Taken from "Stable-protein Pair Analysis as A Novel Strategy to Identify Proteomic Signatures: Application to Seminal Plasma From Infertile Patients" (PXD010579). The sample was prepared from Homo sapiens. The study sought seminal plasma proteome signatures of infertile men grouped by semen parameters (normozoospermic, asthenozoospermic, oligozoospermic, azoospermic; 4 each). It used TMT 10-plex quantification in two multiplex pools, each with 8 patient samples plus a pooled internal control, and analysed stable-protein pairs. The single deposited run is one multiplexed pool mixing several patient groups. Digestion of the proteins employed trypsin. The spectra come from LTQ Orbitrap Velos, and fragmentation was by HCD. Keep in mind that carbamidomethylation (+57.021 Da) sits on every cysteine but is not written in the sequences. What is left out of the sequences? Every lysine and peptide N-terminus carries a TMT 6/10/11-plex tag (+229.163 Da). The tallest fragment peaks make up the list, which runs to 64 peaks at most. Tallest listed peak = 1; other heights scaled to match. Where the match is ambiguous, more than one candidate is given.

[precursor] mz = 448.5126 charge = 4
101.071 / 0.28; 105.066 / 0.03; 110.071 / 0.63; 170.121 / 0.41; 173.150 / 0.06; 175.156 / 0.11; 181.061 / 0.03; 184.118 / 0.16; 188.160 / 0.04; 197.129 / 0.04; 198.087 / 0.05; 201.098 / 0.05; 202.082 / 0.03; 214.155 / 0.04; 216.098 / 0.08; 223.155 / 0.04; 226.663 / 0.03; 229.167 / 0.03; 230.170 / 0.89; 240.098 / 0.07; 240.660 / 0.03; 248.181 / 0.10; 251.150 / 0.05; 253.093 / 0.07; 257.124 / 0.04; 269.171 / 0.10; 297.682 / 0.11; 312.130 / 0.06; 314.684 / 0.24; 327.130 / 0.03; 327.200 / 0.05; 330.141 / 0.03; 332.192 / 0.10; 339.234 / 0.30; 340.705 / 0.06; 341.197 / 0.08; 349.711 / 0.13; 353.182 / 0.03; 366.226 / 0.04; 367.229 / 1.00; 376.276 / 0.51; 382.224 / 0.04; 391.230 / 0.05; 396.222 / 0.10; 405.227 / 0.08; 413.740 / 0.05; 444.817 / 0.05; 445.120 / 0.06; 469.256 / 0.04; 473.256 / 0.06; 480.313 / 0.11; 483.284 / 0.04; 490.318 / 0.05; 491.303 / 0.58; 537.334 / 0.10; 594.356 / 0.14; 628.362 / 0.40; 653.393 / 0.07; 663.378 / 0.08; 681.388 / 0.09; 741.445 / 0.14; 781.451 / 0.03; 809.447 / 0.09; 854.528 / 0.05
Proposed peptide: HLGGSQQLLHN(+0.98)K - 99%
Modifications: deamidation on N11; Formula: C73[13C]8H133N21[15N]2O22; Theoretical neutral mass: 1790.0205 Da; Precursor mass error: +0.5 ppm; Intensity explained: 80%; Backbone bonds with an ion: 11 of 11; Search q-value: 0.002; Source protein: Semenogelin-1 (SEMG1, P04279); Precursor neutral mass: 1790.021 Da; Order taken from the database: none
Annotation:
101.071 / 0.28 [Q immonium]; 105.066 / 0.03 [n/a]; 110.071 / 0.63 [H immonium]; 170.121 / 0.41 [n/a]; 173.150 / 0.06 [n/a]; 175.156 / 0.11 [n/a]; 181.061 / 0.03 [n/a]; 184.118 / 0.16 [b1++]; 188.160 / 0.04 [n/a]; 197.129 / 0.04 [n/a]; 198.087 / 0.05 [int SQ-H2O]; 201.098 / 0.05 [n/a]; 202.082 / 0.03 [int GGS]; 214.155 / 0.04 [n/a]; 216.098 / 0.08 [int SQ]; 223.155 / 0.04 [int LH-CO]; 226.663 / 0.03 [n/a]; 229.167 / 0.03 [n/a]; 230.170 / 0.89 [intact tag]; 240.098 / 0.07 [n/a]; 240.660 / 0.03 [b2++]; 248.181 / 0.10 [n/a]; 251.150 / 0.05 [int LH]; 253.093 / 0.07 [int HN(+0.98)]; 257.124 / 0.04 [int QQ]; 269.171 / 0.10 [b3++]; 297.682 / 0.11 [b4++]; 312.130 / 0.06 [n/a]; 314.684 / 0.24 [y3++]; 327.130 / 0.03 [n/a]; 327.200 / 0.05 [n/a]; 330.141 / 0.03 [int GGSQ]; 332.192 / 0.10 [b5-H2O++]; 339.234 / 0.30 [a1]; 340.705 / 0.06 [n/a]; 341.197 / 0.08 [b5++]; 349.711 / 0.13 [n/a]; 353.182 / 0.03 [n/a]; 366.226 / 0.04 [n/a]; 367.229 / 1.00 [b1]; 376.276 / 0.51 [y1]; 382.224 / 0.04 [n/a]; 391.230 / 0.05 [n/a]; 396.222 / 0.10 [b6-H2O++]; 405.227 / 0.08 [b6++]; 413.740 / 0.05 [n/a]; 444.817 / 0.05 [n/a]; 445.120 / 0.06 [n/a]; 469.256 / 0.04 [b7++]; 473.256 / 0.06 [n/a]; 480.313 / 0.11 [b2]; 483.284 / 0.04 [y6-NH3++]; 490.318 / 0.05 [n/a]; 491.303 / 0.58 [y2]; 537.334 / 0.10 [b3]; 594.356 / 0.14 [b4]; 628.362 / 0.40 [y3]; 653.393 / 0.07 [a5]; 663.378 / 0.08 [b5-H2O]; 681.388 / 0.09 [b5]; 741.445 / 0.14 [y4]; 781.451 / 0.03 [a6]; 809.447 / 0.09 [b6]; 854.528 / 0.05 [y5]